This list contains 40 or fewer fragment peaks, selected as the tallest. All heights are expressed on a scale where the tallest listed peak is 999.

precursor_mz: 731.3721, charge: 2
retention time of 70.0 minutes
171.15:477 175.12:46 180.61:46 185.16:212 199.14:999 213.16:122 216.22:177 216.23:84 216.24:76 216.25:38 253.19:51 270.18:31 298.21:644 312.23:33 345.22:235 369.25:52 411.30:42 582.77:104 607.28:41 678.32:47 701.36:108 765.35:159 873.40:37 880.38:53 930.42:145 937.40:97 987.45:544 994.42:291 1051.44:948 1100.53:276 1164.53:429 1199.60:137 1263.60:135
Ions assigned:
175.12 → y1 +R
345.22 → y3 +AV
607.28 → y5 +M[+15.9949]D
678.32 → y6 +A
765.35 → y7 +S
880.38 → y8 +D
937.40 → y9 +G
994.42 → y10 +G
1051.44 → y11 +G
1164.53 → y12 +L
582.77 → y12++
1263.60 → y13 +V
199.14 → b2 +VV
298.21 → b3 +V
411.30 → b4 +L
701.36 → y7-CH4SO
873.40 → y9-CH4SO
930.42 → y10-CH4SO
987.45 → y11-CH4SO
1100.53 → y12-CH4SO
1199.60 → y13-CH4SO
171.15 → a2
185.16 → internal VL-CO
213.16 → internal VL
270.18 → internal VLG
312.23 → internal VVL
369.25 → internal VVLG
Sequence: VVVLGGGDSAM[+15.9949]DAVR, probability 0.99
Theoretical neutral mass: 1460.7293 Da; Backbone bonds with an ion: 11 of 14; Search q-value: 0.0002; From protein: Glutamate synthase [NADPH] small chain (NAMH_1054, B9L9Z5); Protein positions: 293-307; Measured neutral mass: 1460.730 Da; Residues the ladder does not order: M11-D12, A13-V14

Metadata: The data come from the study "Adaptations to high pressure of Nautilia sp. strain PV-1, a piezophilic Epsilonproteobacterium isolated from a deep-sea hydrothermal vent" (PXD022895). This one is from Nautilia sp. PV-1. Experimental condition: strain: PV-1; material: cells; genome: NZ_CP026530. Digestion of the proteins employed trypsin. The spectra were recorded on Q Exactive HF.